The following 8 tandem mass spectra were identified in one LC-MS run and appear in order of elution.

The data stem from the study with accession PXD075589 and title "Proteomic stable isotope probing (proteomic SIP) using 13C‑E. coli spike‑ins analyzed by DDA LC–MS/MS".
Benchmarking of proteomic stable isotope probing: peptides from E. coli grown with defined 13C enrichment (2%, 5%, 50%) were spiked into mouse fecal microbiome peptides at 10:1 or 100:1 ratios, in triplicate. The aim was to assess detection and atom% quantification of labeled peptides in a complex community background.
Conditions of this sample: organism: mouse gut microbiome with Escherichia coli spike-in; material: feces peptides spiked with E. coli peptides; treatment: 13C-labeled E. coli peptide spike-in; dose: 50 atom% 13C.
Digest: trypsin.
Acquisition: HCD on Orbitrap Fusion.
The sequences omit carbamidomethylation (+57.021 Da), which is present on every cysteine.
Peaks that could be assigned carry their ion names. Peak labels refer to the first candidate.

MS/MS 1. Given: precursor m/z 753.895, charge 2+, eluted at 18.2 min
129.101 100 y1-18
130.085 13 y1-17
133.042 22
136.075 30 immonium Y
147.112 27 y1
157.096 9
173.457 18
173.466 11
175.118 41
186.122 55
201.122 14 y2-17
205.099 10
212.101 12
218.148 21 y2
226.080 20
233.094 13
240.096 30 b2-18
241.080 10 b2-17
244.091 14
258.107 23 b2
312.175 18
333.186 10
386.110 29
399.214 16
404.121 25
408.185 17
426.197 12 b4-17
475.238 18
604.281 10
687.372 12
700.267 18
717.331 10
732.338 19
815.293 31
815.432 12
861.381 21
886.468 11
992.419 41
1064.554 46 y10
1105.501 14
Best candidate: EQGKPYTTLAAEAK (probable, 90%)

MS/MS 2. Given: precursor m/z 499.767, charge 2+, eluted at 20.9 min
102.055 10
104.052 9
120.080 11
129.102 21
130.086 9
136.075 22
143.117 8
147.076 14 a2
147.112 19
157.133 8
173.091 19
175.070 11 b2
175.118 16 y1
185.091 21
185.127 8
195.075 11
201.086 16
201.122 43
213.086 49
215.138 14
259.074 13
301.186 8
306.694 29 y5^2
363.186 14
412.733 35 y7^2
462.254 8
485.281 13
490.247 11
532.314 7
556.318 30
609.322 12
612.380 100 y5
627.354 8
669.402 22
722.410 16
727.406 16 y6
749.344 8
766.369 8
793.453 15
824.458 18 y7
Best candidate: SSPDPLQVR (confident, 99%)

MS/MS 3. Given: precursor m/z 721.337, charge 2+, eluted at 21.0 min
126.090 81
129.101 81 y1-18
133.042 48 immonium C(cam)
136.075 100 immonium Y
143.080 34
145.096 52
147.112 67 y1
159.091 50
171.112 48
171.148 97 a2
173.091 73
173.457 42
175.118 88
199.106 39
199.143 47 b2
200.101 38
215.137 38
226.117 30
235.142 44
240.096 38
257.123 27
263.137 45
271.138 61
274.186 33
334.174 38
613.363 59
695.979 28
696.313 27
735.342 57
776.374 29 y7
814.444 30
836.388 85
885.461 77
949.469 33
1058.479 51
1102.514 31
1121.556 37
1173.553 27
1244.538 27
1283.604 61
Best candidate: VVCGSYSDLNEAK (probable, 90%)

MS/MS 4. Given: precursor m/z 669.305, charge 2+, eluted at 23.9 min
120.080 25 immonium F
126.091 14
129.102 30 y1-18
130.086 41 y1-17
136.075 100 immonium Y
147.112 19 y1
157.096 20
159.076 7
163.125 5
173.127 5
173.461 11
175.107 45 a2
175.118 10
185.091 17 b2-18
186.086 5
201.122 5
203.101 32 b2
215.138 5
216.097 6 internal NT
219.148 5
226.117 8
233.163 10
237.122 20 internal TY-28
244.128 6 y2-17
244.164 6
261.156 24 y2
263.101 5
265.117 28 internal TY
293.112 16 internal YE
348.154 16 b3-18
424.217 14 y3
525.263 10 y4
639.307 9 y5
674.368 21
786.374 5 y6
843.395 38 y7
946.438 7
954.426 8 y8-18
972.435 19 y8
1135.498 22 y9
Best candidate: TTYEGFNTYNK (confident, 99%)

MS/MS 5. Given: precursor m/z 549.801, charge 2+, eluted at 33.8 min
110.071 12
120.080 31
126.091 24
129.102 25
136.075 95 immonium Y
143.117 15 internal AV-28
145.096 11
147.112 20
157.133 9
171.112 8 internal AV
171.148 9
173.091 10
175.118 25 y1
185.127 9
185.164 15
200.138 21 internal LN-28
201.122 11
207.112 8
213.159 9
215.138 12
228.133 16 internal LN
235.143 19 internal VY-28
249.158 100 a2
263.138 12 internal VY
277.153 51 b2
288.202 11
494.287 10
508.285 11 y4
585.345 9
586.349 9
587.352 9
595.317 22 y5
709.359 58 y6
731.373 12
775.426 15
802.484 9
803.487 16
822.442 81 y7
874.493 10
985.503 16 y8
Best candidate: LYLNSAVYR (confident, 99%)

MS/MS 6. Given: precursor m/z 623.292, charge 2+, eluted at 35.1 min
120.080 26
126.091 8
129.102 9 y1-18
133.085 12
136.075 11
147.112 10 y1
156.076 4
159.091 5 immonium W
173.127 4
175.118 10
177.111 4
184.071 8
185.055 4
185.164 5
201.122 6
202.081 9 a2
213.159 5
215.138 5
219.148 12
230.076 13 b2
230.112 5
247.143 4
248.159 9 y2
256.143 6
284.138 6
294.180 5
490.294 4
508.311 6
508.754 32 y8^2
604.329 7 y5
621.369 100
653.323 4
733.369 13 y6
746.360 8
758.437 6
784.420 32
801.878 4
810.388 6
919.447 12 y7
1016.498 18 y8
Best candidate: NDPWENIETK (confident, 99%)

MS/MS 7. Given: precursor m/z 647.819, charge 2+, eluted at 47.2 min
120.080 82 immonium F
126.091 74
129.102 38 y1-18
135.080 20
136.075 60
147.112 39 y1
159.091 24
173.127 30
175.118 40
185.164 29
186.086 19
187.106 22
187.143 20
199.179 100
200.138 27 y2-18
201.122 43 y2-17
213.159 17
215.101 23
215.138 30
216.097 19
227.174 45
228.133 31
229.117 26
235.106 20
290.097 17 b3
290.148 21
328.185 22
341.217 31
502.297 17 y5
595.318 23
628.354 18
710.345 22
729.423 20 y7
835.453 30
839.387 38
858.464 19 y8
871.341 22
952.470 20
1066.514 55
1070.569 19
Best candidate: SSDFENILNGAK (probable, 90%)

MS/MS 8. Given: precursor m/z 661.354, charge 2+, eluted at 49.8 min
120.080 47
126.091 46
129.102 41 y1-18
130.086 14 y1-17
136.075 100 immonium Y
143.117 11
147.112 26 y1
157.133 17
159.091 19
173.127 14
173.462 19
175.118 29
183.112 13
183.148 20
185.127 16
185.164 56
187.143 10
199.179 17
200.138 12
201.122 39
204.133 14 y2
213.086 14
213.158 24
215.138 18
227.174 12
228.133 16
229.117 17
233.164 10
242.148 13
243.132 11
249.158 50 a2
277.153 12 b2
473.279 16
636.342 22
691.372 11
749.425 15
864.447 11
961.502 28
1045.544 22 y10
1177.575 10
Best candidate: LYSDGINLELGK (probable, 90%)